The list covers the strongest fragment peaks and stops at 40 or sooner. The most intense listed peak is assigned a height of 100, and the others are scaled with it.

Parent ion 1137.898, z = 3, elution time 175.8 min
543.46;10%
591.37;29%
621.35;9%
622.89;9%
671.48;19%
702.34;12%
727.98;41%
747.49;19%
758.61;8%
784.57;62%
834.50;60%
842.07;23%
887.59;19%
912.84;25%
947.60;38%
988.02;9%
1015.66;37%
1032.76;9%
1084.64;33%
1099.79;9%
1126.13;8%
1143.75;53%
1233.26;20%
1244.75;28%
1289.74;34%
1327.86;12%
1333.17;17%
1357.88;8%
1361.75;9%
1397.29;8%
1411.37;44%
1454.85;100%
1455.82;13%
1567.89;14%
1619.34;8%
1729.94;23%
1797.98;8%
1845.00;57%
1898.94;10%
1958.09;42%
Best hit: (tmt)-SLLQSEQQPSWTDDLPLC(cam)HLSGVGSASNR
P(correct): 99%
Fragment annotation:
b3 543.46
y6 591.37
y12++ 622.89
b4 671.48
y14++ 727.98
y8 747.49
b5 758.61
y15++ 784.57
y9 834.50
y16++ 842.07
b6 887.59
y10 947.60
b7 1015.66
y28+++ 1032.76
y11 1084.64
y21-H2O++ 1126.13
b8 1143.75
b19++ 1233.26
y12 1244.75
b20++ 1289.74
y24++ or b10 1327.86
b21++ 1333.17
y13 1357.88
b22++ 1361.75
b23++ 1411.37
y14 1454.85
y14 13C 1455.82
y15 1567.89
b28++ 1619.34
b13 1729.94
y17 1797.98
b14 1845.00
y18 1898.94
b15 1958.09

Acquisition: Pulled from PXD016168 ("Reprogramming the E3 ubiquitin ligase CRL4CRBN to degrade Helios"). Source species: Homo sapiens. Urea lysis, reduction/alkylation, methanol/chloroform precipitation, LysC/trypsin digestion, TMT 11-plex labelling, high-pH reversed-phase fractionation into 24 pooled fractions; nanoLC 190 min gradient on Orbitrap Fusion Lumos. The proteins underwent trypsin digestion. MS instrument: Orbitrap Fusion Lumos | fragmentation: CID. Expect fragment mass errors of up to 0.5 m/z.